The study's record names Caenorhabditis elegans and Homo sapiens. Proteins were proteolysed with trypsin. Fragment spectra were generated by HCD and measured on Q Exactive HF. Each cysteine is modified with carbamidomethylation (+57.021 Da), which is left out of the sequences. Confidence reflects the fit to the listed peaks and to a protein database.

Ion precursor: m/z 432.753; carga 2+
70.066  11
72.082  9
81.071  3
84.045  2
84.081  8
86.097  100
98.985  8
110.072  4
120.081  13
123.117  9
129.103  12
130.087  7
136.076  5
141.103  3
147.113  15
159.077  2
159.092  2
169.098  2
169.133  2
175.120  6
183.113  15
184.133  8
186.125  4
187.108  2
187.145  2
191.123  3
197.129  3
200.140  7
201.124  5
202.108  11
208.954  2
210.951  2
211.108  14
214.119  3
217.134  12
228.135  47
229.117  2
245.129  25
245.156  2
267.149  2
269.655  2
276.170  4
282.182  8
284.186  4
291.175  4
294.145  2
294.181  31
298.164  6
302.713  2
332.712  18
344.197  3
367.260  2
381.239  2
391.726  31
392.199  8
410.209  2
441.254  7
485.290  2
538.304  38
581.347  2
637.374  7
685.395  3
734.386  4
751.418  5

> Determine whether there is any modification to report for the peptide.
None.

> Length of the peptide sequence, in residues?
A total of 7 residues.

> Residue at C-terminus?
Lysine, symbol K.

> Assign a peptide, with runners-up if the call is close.
LNVPFFK
Confidence: secure, 99%
Runners-up: none

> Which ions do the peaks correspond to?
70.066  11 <P immonium>
72.082  9 <V immonium>
81.071  3 <?>
84.045  2 <?>
84.081  8 <K-17 immonium>
86.097  100 <L/I immonium>
98.985  8 <?>
110.072  4 <?>
120.081  13 <F immonium>
123.117  9 <?>
129.103  12 <y1-18>
130.087  7 <y1-17>
136.076  5 <?>
141.103  3 <?>
147.113  15 <y1>
159.077  2 <?>
159.092  2 <?>
169.098  2 <?>
169.133  2 <VP-28 internal>
175.120  6 <?>
183.113  15 <?>
184.133  8 <?>
186.125  4 <NV-28 internal>
187.108  2 <?>
187.145  2 <?>
191.123  3 <?>
197.129  3 <VP internal>
200.140  7 <a2>
201.124  5 <?>
202.108  11 <?>
208.954  2 <?>
210.951  2 <?>
211.108  14 <b2-17>
214.119  3 <NV internal>
217.134  12 <PF-28 internal>
228.135  47 <b2>
229.117  2 <?>
245.129  25 <PF internal>
245.156  2 <?>
267.149  2 <?>
269.655  2 <y4^2>
276.170  4 <y2-18>
282.182  8 <?>
284.186  4 <?>
291.175  4 <?>
294.145  2 <?>
294.181  31 <y2>
298.164  6 <?>
302.713  2 <?>
332.712  18 <?>
344.197  3 <VPF internal>
367.260  2 <?>
381.239  2 <?>
391.726  31 <?>
392.199  8 <PFF internal>
410.209  2 <?>
441.254  7 <y3>
485.290  2 <?>
538.304  38 <y4>
581.347  2 <?>
637.374  7 <y5>
685.395  3 <?>
734.386  4 <y6-17>
751.418  5 <y6>

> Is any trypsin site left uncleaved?
No missed cleavages.

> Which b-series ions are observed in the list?
b2.

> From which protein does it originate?
Uncharacterized protein T19C3.5 (T19C3.5, Q10011, Caenorhabditis elegans), residues 39 to 45 (not unique: other genes encoding it, 1).